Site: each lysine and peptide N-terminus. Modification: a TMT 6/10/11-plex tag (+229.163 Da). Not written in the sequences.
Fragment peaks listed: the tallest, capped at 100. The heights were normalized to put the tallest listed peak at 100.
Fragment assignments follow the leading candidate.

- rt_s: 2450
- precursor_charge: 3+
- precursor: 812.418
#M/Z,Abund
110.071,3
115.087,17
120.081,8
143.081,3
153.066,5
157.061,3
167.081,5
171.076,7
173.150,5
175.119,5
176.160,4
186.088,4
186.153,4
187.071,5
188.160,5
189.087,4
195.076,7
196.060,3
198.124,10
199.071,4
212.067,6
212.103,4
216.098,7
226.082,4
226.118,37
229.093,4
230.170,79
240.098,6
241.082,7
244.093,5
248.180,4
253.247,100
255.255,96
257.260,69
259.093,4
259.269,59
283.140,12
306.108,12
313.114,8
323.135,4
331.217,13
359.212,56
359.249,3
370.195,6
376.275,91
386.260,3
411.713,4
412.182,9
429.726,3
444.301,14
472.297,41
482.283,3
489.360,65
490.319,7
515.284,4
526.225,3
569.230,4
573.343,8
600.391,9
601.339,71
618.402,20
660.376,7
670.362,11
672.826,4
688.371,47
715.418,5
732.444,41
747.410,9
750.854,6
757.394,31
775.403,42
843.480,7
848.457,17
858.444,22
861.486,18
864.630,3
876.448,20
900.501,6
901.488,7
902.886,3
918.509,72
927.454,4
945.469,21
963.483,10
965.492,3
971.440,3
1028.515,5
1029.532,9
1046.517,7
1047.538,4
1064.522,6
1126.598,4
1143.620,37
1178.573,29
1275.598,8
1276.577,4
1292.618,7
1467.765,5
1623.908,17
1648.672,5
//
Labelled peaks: y1 = 376.275, y2 = 489.360, y3 = 618.402, y4 = 732.444, y5 = 861.486, y6 = 918.509, y8 = 1143.620, b1 = 359.212, b2 = 472.297, b3 = 601.339, b4 = 688.371, b5 = 775.403, b6 = 876.448, b7 = 963.483, b8 = 1064.522, b9 = 1178.573, b10 = 1292.618, y1-NH3 = 359.249, y3-H2O = 600.391, y4-NH3 = 715.418, y5-H2O = 843.480, y6-H2O = 900.501, y6-NH3 = 901.488, y7-NH3 = 1029.532, y8-NH3 = 1126.598, b4-H2O = 670.362, b5-H2O = 757.394, b6-H2O = 858.444, b7-H2O = 945.469, b8-H2O = 1046.517, b10-NH3 = 1275.598, a1 = 331.217, a2 = 444.301, a3 = 573.343, a4 = 660.376, a5 = 747.410, a6 = 848.457, internal ST-H2O = 171.076, internal QG = 186.088, internal GE = 187.071, internal ST = 189.087, internal PQ-CO = 198.124, internal NP = 212.103, internal TN = 216.098, internal EN-H2O = 226.082, internal PQ = 226.118, internal NN = 229.093, internal EN = 244.093, internal PQG = 283.140, internal PQGE = 412.182, internal PQGEN = 526.225, intact tag = 230.170
Match: EIESSTSTNNPQGENELK
Confidence: 0.99
Modifications: only the fixed ones | Elemental formula: C95[13C]8H169N25[15N]2O40 | Share of listed intensity explained: 66% | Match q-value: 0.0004 | Protein match: Uncharacterized protein (KIW84_010468, A0A9D5BE63) | Location: 16-33 | Observed mass: 2434.232 Da

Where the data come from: The sample was prepared from Lathyrus oleraceus subsp. oleraceus. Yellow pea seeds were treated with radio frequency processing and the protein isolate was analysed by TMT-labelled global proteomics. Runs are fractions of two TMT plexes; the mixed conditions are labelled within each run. Sample conditions: material: seed protein isolate. Proteins were cut into peptides with trypsin. The experiment used Q Exactive as its mass spectrometer.